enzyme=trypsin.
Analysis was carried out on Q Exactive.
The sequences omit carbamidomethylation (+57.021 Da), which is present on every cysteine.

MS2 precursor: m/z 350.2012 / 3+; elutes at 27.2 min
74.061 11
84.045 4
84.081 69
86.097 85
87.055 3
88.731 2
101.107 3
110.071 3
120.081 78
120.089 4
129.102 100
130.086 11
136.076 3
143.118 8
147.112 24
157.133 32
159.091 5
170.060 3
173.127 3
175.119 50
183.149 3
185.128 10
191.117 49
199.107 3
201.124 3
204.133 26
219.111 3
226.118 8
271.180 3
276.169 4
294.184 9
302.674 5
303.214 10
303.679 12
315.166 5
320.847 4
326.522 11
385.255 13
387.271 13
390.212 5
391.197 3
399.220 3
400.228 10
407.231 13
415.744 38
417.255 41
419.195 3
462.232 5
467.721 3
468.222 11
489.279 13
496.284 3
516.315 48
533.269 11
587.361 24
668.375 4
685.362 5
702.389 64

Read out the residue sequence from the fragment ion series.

The precursor at m/z 350.2012 with charge 3+ has a neutral mass of 1047.582 Da.

y ladder, starting at 19.018 for water plus a proton, read from the C-terminus:
y1 175.119: +156.101 = R
y2 303.214: +128.095 = K
y3 417.255: +114.041 = N
y5 587.361: +170.106 = a gap that may be A + V, or G + L/I (this step gives no order)
y6 702.389: +115.028 = D
Gap between the last y ion and the whole peptide (MH+): 346.20 = a gap, left open

b ions: N-terminus first, starting mass one proton (1.007):
b2 219.111: +218.104 = a gap that may be A + F (this step gives no order)
b4 462.232: +243.121 = a gap that may be D + K, or R + S (this step gives no order)
b5 533.269: +71.037 = A

Between the cleavages of b 219.111 and y 702.389, by the precursor mass: 128.10 = K
Between the cleavages of b 533.269 and y 417.255, by the precursor mass: 99.07 = V

What the steps support is {218.104}KDAVNKR; they leave the rest open.

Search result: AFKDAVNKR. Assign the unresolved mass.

The gap of 218.104 is AF, calculated 218.106.
The whole peptide comes to 1047.583 Da, against 1047.582 measured.

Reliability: secure
Annotated peaks: imm(F) = 120.081, imm(K-NH3) = 84.081, y6 = 702.389, y1 = 175.119, a2 = 191.117, y3 = 417.255, y7++ = 415.744, y5 = 587.361, y8++ = 489.279, y7-NH3++ = 407.231, y8+++ = 326.522, b5 = 533.269, y2 = 303.214, y3-NH3 = 400.228, y5++ = 294.184, y6-NH3 = 685.362, b4 = 462.232, KDA internal = 315.166, FK internal = 276.169, FKD internal = 391.197, b2 = 219.111, imm(N) = 87.055, imm(K) = 101.107